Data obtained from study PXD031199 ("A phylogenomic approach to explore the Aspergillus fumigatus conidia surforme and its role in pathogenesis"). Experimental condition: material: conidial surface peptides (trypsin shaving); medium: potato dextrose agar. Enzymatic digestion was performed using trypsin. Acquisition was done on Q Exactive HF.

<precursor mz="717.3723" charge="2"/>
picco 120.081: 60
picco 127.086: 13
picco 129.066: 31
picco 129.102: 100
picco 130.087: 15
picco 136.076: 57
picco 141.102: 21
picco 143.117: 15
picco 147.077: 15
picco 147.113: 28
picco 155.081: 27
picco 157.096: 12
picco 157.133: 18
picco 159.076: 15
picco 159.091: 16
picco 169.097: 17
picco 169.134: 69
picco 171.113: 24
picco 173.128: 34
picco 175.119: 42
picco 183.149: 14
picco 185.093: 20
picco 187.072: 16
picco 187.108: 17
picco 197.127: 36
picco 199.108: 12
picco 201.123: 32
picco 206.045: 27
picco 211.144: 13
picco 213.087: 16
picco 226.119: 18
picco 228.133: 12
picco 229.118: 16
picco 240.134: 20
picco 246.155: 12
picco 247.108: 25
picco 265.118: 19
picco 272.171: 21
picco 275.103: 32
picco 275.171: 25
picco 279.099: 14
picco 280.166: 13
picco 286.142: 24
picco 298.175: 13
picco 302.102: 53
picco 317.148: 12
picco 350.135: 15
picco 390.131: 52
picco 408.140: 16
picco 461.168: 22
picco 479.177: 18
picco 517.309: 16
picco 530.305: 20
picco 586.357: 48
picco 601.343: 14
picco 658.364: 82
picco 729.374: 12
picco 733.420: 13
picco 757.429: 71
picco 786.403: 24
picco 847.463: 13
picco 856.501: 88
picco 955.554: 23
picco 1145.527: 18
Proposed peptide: EYDAVVVGAGGAGLR
P(correct): 0.99
Calculated monoisotopic mass: 1432.7310 Da
Mass error: -0.7 ppm
Bond coverage: 8 of 14
Observed mass: 1432.730 Da
Residues whose order the peaks leave open: E1-D3, G10-L14
Fragment annotation:
picco 120.081: 60 "unknown"
picco 127.086: 13 "unknown"
picco 129.066: 31 "unknown"
picco 129.102: 100 "unknown"
picco 130.087: 15 "unknown"
picco 136.076: 57 "immonium Y"
picco 141.102: 21 "unknown"
picco 143.117: 15 "unknown"
picco 147.077: 15 "unknown"
picco 147.113: 28 "unknown"
picco 155.081: 27 "unknown"
picco 157.096: 12 "unknown"
picco 157.133: 18 "unknown"
picco 159.076: 15 "unknown"
picco 159.091: 16 "unknown"
picco 169.097: 17 "unknown"
picco 169.134: 69 "unknown"
picco 171.113: 24 "unknown"
picco 173.128: 34 "unknown"
picco 175.119: 42 "y1"
picco 183.149: 14 "unknown"
picco 185.093: 20 "unknown"
picco 187.072: 16 "unknown"
picco 187.108: 17 "unknown"
picco 197.127: 36 "unknown"
picco 199.108: 12 "unknown"
picco 201.123: 32 "unknown"
picco 206.045: 27 "unknown"
picco 211.144: 13 "unknown"
picco 213.087: 16 "unknown"
picco 226.119: 18 "unknown"
picco 228.133: 12 "int. VGA"
picco 229.118: 16 "unknown"
picco 240.134: 20 "unknown"
picco 246.155: 12 "unknown"
picco 247.108: 25 "unknown"
picco 265.118: 19 "a2"
picco 272.171: 21 "unknown"
picco 275.103: 32 "b2-H2O"
picco 275.171: 25 "unknown"
picco 279.099: 14 "unknown"
picco 280.166: 13 "unknown"
picco 286.142: 24 "int. DAV"
picco 298.175: 13 "unknown"
picco 302.102: 53 "unknown"
picco 317.148: 12 "unknown"
picco 350.135: 15 "int. YDA"
picco 390.131: 52 "b3-H2O"
picco 408.140: 16 "b3"
picco 461.168: 22 "b4-H2O"
picco 479.177: 18 "b4"
picco 517.309: 16 "unknown"
picco 530.305: 20 "y6"
picco 586.357: 48 "unknown"
picco 601.343: 14 "y7"
picco 658.364: 82 "y8"
picco 729.374: 12 "unknown"
picco 733.420: 13 "unknown"
picco 757.429: 71 "y9"
picco 786.403: 24 "unknown"
picco 847.463: 13 "unknown"
picco 856.501: 88 "y10"
picco 955.554: 23 "unknown"
picco 1145.527: 18 "unknown"